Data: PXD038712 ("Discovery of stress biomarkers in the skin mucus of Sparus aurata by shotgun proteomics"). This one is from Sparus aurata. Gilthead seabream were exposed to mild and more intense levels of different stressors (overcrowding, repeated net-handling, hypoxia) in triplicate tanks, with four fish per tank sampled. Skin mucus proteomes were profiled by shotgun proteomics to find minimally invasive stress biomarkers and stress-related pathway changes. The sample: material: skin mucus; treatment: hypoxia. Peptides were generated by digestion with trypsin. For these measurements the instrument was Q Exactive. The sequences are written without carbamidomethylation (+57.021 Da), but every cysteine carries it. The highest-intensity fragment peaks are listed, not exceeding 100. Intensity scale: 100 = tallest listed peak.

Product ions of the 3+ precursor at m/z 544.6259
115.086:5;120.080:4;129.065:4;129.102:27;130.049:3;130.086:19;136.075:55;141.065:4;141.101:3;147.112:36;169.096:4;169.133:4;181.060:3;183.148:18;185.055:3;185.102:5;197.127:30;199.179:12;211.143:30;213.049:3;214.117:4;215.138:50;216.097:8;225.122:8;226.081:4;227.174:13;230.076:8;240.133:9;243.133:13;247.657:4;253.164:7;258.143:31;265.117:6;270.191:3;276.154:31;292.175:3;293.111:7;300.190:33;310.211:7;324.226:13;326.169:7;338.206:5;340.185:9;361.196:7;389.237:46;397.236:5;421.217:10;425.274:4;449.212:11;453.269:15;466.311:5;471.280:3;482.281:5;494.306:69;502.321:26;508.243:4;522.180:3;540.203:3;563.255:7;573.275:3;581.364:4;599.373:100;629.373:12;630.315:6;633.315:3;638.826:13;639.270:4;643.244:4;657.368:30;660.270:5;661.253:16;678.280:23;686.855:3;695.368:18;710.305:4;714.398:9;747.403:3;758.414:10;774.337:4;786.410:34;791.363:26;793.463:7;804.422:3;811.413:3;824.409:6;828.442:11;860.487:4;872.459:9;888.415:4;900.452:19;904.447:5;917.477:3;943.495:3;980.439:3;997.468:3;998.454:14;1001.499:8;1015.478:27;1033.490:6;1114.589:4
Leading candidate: ELIRYENDPLLEK, high, 99%
Modifications: none; Formula: C73H118N18O24; Matched intensity: 71%; Source protein: Envoplakin-like (LOC115575925, A0A671TZM8); Neutral mass: 1630.856 Da; Stretches of unproven order: E1-L2, R4-E6
Peak assignments:
y1-18	129.10
y1-17	130.09
imm. Y	136.08
y1	147.11
internal PL-28	183.15
internal LI-28	199.18
internal PL	211.14
a2	215.14
b2-18	225.12
internal LI	227.17
internal ND	230.08
b2	243.13
b4-18(2+)	247.66
y2-18	258.14
internal YE-28	265.12
internal IR	270.19
y2	276.15
internal YE	293.11
y5(2+)	300.19
internal PLL	324.23
internal DPL	326.17
b3-18	338.21
y3	389.24
internal RYE	449.21
internal PLLE	453.27
b4-18	494.31
y4	502.32
b8-18(2+)	508.24
internal YEND	522.18
internal RYEN	563.26
y5-18	581.36
y5	599.37
y10-17(2+)	630.32
y10(2+)	638.83
b5-18	657.37
y11-17(2+)	686.86
y11(2+)	695.37
y6	714.40
b6-18	786.41
b6	804.42
y7-17	811.41
y7	828.44
b7-18	900.45
b8-18	1015.48
b8	1033.49
Probably co-isolated: DHSEAVAVGAVESSFK (3+), giving b5 540.20, b6 639.27, b7 710.31, y8 824.41